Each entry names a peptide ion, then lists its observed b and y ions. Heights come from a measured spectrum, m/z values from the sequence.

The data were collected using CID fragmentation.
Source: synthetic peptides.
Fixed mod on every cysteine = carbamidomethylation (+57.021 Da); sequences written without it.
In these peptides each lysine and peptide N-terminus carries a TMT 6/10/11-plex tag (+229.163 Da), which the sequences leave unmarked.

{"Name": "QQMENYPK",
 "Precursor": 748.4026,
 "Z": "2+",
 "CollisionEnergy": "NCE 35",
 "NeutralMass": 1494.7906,
 "mz_values": [473.33,1023.48,860.41,486.29,358.23,617.33,879.48,1010.52,1138.58,376.28,636.39,375.72,1120.53,505.76,569.79],
 "intensity_values": [100.0,67.0,25.0,22.0,21.0,20.0,20.0,20.0,19.0,18.0,16.0,5.0,5.0,2.0,1.0],
 "annotation": ["y2","b6","b5","b2","b1","b3","y5","y6","y7","y1","y3","y4++","b7","y6++","y7++"]}

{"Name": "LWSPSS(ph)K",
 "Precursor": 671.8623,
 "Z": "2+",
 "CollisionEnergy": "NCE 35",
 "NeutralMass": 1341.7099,
 "mz_values": [376.28,616.37,529.33,343.25,727.36,630.31,814.39,1000.47,543.27,713.42,967.45,500.74,800.45],
 "intensity_values": [100.0,84.0,65.0,64.0,31.0,28.0,23.0,19.0,12.0,10.0,10.0,9.0,8.0],
 "annotation": ["y1","b3","b2","b1","y4","y3","y5","y6","y2","b4","b6","y6++","b5"]}

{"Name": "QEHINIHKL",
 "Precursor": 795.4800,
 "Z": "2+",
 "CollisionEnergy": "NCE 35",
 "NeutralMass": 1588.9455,
 "mz_values": [729.93,853.55,626.42,1103.69,487.27,737.41,624.33,739.50,489.36,964.54,851.46,1101.60,966.63,358.23,1232.73,552.35,616.87,483.82],
 "intensity_values": [100.0,41.0,40.0,33.0,30.0,29.0,27.0,26.0,25.0,25.0,18.0,17.0,16.0,13.0,12.0,3.0,2.0,1.0],
 "annotation": ["b8++","y5","y3","y7","b2","b4","b3","y4","y2","b6","b5","b7","y6","b1","y8","y7++","y8++","y6++"]}

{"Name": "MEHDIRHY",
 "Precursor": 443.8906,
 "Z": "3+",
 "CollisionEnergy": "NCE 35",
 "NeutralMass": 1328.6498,
 "mz_values": [294.67,371.67,742.34,490.25,574.80,314.16,588.33,485.23,506.27,703.35,428.22,182.08,420.71,352.18,475.24,319.14,627.31,361.21,969.45],
 "intensity_values": [100.0,93.9,75.8,56.1,56.1,50.0,43.9,37.9,36.4,34.8,31.8,27.3,25.8,18.2,16.7,9.1,7.6,6.1,1.5],
 "annotation": ["y4++","b4++","b4","b2","b7++","b3++","y4","y7++","b6++","y5","b5++","y1","y6++","y5++","y3","y2","b3","b1","y7"]}

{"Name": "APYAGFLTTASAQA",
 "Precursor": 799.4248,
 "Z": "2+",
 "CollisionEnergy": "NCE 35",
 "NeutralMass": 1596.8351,
 "mz_values": [1380.74,949.53,1222.67,1050.58,762.40,836.45,649.32,561.32,301.21,1151.63,1297.64,632.36,1309.70,548.27,1037.53,376.18,447.22,689.38,966.49,289.15],
 "intensity_values": [100.0,87.5,87.5,62.5,56.2,56.2,50.0,43.8,37.5,37.5,37.5,31.2,31.2,25.0,25.0,18.8,18.8,18.8,18.8,12.5],
 "annotation": ["b12","b7","b10","b8","y8","b6","y7","b3","b1","b9","y13","b4","b11","y6","y11","y4","y5","b5","y10","y3"]}

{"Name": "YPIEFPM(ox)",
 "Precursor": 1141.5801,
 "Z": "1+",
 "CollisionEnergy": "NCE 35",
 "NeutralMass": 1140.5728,
 "mz_values": [879.48,732.41,749.35,603.37,393.23,976.53,490.29,410.17],
 "intensity_values": [100.0,46.0,16.0,9.0,8.0,5.0,2.0,1.0],
 "annotation": ["b5","b4","y6","b3","b1","b6","b2","y3"]}